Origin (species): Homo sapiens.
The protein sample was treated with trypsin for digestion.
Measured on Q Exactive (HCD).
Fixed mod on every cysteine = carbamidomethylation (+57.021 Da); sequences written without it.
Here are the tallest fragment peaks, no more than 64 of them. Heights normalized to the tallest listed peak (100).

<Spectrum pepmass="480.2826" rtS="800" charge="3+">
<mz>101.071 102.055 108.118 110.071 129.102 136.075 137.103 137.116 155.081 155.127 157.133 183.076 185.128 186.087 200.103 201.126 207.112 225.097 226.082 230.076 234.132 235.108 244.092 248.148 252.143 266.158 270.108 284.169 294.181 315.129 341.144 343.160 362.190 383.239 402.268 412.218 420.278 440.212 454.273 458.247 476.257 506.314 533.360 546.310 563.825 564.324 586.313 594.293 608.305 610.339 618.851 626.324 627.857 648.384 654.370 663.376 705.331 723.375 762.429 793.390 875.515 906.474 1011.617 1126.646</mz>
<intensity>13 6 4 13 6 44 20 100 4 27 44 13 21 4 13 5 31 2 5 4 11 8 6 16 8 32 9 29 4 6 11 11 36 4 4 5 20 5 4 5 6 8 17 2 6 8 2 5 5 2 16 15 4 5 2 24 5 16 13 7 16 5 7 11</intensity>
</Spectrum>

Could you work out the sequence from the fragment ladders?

For the precursor at m/z 480.2826 in charge state 3+, the neutral mass is 1437.826 Da.

y series read C-terminus first; origin at water plus a proton (19.018):
y1 155.127: +136.109 = K(+8.01)
y2 284.169: +129.042 = E
y3 420.278: +136.109 = K(+8.01)
y4 533.360: +113.082 = L/I
y5 648.384: +115.024 = D
y6 762.429: +114.045 = N
y7 875.515: +113.086 = L/I
y8 1011.617: +136.102 = K(+8.01)
y9 1126.646: +115.029 = D
Beyond the last y ion, up to the whole peptide (MH+): 312.19 = maybe R + R

b ladder as read from the N-terminus, with a proton (1.007) as the base:
b2 185.128: +184.121 = tentatively A + L/I, order unknown
b ion 564.324: +379.196 = an unread stretch
b ion 906.474: +342.150 = an unread stretch

From b 185.128, y 1126.646 and the neutral mass: 128.07 = Q

These singly charged ions give only part of the sequence: [gap 184.121]QDK(+8)LNDLK(+8)EK(+8). Any L could be I.

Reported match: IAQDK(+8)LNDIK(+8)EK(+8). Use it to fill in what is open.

184.121 Da is IA, whose residues add up to 184.121.
Whole peptide: calculated 1437.825 Da, measured 1437.826.

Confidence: firm, 99%
Ions assigned:
* 101.071 = imm(Q)
* 102.055 = imm(E)
* 137.116 = y1-H2O
* 155.127 = y1
* 157.133 = a2
* 185.128 = b2
* 266.158 = y2-H2O
* 284.169 = y2
* 315.129 = int(AQD)
* 343.160 = int(LND)
* 402.268 = y3-H2O
* 420.278 = y3
* 506.314 = y8++
* 533.360 = y4
* 546.310 = b5-H2O
* 563.825 = y9++
* 564.324 = b5
* 618.851 = y10-H2O++
* 627.857 = y10++
* 648.384 = y5
* 654.370 = y11-H2O++
* 663.376 = y11++
* 762.429 = y6
* 875.515 = y7
* 906.474 = b8
* 1011.617 = y8
* 1126.646 = y9